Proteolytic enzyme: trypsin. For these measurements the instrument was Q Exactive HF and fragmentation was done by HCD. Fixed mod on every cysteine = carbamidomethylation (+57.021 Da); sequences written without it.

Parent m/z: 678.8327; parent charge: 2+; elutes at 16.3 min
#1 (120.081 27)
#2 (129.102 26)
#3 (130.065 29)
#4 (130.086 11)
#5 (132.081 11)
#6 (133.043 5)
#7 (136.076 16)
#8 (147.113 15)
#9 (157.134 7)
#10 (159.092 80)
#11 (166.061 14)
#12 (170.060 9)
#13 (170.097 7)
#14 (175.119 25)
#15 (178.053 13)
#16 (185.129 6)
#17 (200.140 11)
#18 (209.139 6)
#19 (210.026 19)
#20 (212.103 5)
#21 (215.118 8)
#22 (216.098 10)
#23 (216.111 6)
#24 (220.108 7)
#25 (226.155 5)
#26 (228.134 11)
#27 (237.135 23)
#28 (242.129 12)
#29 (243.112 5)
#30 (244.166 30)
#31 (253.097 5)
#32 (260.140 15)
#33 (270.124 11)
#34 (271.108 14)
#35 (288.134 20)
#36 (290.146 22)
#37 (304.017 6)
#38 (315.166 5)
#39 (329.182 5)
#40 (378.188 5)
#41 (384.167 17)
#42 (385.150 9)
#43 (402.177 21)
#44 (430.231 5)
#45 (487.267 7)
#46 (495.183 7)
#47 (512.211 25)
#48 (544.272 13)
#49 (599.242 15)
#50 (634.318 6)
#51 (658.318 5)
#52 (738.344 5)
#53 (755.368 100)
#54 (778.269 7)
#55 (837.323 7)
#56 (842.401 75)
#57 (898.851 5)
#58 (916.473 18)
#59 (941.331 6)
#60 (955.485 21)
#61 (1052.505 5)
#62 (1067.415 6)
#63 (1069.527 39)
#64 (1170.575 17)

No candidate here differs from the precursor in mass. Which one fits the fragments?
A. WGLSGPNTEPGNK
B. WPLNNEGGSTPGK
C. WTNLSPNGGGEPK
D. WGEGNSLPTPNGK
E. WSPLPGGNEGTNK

WTNLSPNGGGEPK, listed as C. The b and y ion matches total 3 for A, 2 for B, 13 for C, 2 for D and 2 for E.

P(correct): 99%
Annotation: 147.113 (y1); 244.166 (y2); 430.231 (y4); 544.272 (y6); 658.318 (y7); 755.368 (y8); 378.188 (y8^2+); 842.401 (y9); 955.485 (y10); 1069.527 (y11); 1170.575 (y12); 288.134 (b2); 402.177 (b3); 129.102 (y1-H2O); 130.086 (y1-NH3); 226.155 (y2-H2O); 738.344 (y8-NH3); 1052.505 (y11-NH3); 270.124 (b2-H2O); 384.167 (b3-H2O); 385.150 (b3-NH3); 260.140 (a2); 200.140 (int NL-CO); 212.103 (int PN); 216.098 (int TN); 228.134 (int NL); 315.166 (int NLS); 329.182 (int TNL); 512.211 (int PNGGGE); 159.092 (imm(W))